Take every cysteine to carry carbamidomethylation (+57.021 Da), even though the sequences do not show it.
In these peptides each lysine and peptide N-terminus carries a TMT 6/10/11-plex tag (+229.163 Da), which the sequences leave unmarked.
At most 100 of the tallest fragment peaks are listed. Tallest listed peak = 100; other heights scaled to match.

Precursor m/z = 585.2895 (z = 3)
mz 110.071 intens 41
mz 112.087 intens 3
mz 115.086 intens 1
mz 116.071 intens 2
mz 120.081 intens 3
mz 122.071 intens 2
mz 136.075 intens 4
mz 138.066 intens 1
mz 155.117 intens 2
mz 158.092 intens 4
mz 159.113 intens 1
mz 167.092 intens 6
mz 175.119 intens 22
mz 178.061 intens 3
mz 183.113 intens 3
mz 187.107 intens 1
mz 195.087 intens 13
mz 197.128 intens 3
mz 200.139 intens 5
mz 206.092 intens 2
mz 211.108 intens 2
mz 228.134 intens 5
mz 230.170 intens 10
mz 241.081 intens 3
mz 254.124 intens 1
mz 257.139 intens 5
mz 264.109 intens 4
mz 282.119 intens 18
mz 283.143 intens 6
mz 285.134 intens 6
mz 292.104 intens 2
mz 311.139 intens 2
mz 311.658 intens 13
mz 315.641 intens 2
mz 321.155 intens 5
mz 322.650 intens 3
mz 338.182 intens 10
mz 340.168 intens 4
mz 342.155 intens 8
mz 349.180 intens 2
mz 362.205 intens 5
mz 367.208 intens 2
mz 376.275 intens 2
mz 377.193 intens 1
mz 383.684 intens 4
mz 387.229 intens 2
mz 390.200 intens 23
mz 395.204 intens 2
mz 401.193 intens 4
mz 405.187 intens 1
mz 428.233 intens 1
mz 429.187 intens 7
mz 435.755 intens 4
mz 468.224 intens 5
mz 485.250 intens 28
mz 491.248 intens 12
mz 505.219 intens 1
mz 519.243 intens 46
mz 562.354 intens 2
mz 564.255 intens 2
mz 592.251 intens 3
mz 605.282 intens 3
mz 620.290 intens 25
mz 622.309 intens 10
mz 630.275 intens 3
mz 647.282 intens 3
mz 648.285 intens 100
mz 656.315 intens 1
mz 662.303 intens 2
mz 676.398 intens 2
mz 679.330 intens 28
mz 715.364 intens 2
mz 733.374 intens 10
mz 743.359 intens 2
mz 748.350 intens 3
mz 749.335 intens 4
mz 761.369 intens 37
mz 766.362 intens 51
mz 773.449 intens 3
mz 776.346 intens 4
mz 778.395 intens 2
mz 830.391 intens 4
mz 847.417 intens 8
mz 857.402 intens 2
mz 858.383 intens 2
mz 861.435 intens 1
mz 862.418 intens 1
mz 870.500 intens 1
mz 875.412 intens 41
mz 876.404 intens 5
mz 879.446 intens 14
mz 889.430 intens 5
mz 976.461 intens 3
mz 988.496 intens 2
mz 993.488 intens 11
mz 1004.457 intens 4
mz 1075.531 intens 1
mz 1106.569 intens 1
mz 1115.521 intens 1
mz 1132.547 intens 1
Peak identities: 175.119 [y1], 338.182 [y2], 485.250 [y3], 622.309 [y4], 311.658 [y4++], 679.330 [y5], 340.168 [y5++], 766.362 [y6], 383.684 [y6++], 879.446 [y7], 993.488 [y8], 1106.569 [y9], 390.200 [b1], 519.243 [b2], 648.285 [b3], 761.369 [b4], 875.412 [b5], 988.496 [b6], 1075.531 [b7], 1132.547 [b8], 158.092 [y1-NH3], 321.155 [y2-NH3], 468.224 [y3-NH3], 605.282 [y4-NH3], 662.303 [y5-NH3], 748.350 [y6-H2O], 749.335 [y6-NH3], 861.435 [y7-H2O], 862.418 [y7-NH3], 976.461 [y8-NH3], 630.275 [b3-H2O], 743.359 [b4-H2O], 857.402 [b5-H2O], 858.383 [b5-NH3], 1115.521 [b8-NH3], 362.205 [a1], 491.248 [a2], 620.290 [a3], 733.374 [a4], 847.417 [a5], 167.092 [int. GH-CO], 195.087 [int. GH], 200.139 [int. LN-CO], 228.134 [int. LN], 257.139 [int. HF-CO], 264.109 [int. SGH-H2O], 282.119 [int. SGH], 283.143 [int. FY-CO], 285.134 [int. HF], 311.139 [int. FY], 342.155 [int. GHF], 395.204 [int. LSGH], 429.187 [int. SGHF], 505.219 [int. GHFY], 110.071 [imm H], 112.087 [imm R-NH3], 120.081 [imm F], 136.075 [imm Y], 230.170 [cleaved tag]
Peptide candidates:
1) CEELNLSGHFYR (99%)
Molecular formula: C74[13C]4H117N20[15N]O23S
Share of listed intensity explained: 88%
Backbone bonds with an ion: 11 of 11
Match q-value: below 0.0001
From protein: Large ribosomal subunit protein uL13 (RpL13A, Q9VNE9)
Protein positions: 40-51
Observed mass: 1752.847 Da
Order taken from the database: none

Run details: The specimen is from Drosophila melanogaster. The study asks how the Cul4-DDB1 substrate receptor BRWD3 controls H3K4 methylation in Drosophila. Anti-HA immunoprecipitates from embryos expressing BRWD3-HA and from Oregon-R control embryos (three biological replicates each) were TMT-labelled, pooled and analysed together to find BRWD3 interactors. For digestion, trypsin was used. Spectra were recorded on Orbitrap Fusion using HCD fragmentation.